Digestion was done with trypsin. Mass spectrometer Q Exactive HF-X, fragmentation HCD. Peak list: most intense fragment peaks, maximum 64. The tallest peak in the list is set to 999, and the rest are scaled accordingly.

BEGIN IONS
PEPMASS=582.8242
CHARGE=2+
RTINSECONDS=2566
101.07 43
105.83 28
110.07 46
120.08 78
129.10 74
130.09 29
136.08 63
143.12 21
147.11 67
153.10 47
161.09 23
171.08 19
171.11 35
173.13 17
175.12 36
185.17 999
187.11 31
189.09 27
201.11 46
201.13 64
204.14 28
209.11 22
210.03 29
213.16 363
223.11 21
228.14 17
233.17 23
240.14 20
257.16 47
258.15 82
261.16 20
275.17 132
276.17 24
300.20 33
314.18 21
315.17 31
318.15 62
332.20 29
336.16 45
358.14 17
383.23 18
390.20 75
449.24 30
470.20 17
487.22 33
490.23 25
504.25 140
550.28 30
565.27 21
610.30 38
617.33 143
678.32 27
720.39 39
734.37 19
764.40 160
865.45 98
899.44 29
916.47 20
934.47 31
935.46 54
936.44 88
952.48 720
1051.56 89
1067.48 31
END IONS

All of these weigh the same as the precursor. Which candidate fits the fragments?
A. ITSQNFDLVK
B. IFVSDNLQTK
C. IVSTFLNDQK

The peptide is IVSTFLNDQK (C).

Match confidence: 0.99
Matched peaks:
- 101.07: imm. Q
- 120.08: imm. F
- 129.10: y1-H2O
- 130.09: y1-NH3
- 147.11: y1
- 161.09: int. ST-CO
- 171.08: int. ST-H2O
- 185.17: a2
- 187.11: int. VS
- 189.09: int. ST
- 213.16: b2
- 228.14: int. LN
- 233.17: int. FL-CO
- 257.16: y2-H2O
- 258.15: y2-NH3
- 261.16: int. FL
- 275.17: y2
- 300.20: b3
- 318.15: int. STF-H2O
- 336.16: int. STF
- 358.14: int. NDQ
- 383.23: b4-H2O
- 390.20: y3
- 449.24: int. STFL
- 487.22: y4-NH3
- 490.23: int. FLND
- 504.25: y4
- 617.33: y5
- 764.40: y6
- 865.45: y7
- 934.47: y8-H2O
- 935.46: y8-NH3
- 952.48: y8
- 1051.56: y9